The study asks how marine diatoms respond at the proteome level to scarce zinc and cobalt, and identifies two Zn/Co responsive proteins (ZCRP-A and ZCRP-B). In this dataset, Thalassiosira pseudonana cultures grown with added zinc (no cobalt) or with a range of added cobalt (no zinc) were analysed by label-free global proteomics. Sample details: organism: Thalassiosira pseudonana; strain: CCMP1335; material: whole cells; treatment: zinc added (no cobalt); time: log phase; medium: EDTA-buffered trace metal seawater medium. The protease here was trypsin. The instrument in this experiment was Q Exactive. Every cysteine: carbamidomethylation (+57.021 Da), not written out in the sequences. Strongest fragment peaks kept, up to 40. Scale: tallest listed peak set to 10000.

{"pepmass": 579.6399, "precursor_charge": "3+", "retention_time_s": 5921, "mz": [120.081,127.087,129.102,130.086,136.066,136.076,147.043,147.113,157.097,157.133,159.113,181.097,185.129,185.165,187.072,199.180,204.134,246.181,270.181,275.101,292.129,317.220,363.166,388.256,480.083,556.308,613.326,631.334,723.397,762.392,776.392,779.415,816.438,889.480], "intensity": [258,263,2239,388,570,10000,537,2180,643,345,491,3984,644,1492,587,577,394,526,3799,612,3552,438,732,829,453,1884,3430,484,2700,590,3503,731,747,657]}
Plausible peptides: {"YQALSTEKDEAIAAVK": "99%"}
Mods: none | Calculated mass: 1735.8992 Da | Error: -0.8 ppm | Explained intensity: 52% | Bonds covered: 8 of 15 | Order not fixed by the main ion series: Y1-Q2, S5-K8, D9-I12
Explained peaks:
- 129.102: y1-H2O
- 130.086: y1-NH3
- 136.076: imm Y
- 147.113: y1
- 157.133: int AL-CO
- 159.113: y3++
- 185.129: int AL
- 246.181: y2
- 275.101: b2-NH3
- 292.129: b2
- 317.220: y3
- 363.166: b3
- 388.256: y4
- 631.334: y12++
- 723.397: y14++
- 816.438: y8